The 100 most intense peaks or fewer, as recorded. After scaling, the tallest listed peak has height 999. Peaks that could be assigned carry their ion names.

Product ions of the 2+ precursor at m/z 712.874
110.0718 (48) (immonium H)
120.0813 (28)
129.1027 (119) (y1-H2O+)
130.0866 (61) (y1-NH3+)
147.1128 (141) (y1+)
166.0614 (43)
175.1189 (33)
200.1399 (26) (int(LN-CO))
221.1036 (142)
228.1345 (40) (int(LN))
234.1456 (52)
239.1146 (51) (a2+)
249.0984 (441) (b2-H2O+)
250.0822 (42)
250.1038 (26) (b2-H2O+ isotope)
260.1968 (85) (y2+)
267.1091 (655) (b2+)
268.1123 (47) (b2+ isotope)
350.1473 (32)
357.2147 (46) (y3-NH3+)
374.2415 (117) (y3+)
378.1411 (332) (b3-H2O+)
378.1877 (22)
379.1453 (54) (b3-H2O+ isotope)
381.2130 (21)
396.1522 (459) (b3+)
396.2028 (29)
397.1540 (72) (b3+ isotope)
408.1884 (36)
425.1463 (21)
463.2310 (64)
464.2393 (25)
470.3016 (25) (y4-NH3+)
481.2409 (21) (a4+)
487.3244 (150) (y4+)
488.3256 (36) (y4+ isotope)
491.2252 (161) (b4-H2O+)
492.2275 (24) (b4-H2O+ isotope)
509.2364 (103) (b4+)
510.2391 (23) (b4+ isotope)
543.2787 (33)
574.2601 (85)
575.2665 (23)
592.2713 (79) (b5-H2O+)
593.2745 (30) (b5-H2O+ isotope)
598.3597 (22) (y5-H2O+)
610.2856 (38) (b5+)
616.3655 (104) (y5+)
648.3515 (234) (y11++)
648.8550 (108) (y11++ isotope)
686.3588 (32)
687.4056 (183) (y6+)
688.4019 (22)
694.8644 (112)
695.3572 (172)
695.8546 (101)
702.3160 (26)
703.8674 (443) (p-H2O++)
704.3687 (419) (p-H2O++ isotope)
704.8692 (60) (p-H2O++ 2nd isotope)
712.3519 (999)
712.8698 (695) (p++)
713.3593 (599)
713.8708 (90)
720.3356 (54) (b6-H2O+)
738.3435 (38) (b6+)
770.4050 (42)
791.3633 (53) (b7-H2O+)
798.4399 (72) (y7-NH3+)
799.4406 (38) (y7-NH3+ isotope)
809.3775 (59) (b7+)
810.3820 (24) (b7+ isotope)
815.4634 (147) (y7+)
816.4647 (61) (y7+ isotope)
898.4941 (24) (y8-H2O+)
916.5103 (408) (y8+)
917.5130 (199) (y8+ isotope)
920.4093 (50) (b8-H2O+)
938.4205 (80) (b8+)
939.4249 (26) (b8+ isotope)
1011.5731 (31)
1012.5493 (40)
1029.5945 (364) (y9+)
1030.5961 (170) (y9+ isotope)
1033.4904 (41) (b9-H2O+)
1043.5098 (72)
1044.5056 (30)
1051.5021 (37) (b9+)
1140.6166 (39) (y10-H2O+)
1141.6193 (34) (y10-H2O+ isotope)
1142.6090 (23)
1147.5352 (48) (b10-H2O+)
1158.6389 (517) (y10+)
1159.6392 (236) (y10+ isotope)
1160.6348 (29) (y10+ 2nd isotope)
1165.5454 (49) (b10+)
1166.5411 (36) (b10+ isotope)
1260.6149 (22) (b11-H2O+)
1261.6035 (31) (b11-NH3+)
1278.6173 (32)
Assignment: EHELTQAELNLK
Conf.: near certain
Mods: none; Bond coverage: 11 of 11; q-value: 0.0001; Source protein: RNA polymerase-associated protein CTR9 (CTR9, P89105); Residues: 117-128; Organism: Saccharomyces cerevisiae

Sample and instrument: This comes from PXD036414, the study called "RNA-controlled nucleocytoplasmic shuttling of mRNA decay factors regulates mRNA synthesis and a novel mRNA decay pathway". The material is from Saccharomyces cerevisiae. The sample: treatment: anti-FLAG pull-down (bait Xrn1-FLAG); extract: SDS-PAGE in-gel tryptic digest. Proteins were digested with trypsin. The mass spectrometer used was Q Exactive, with HCD as the fragmentation method.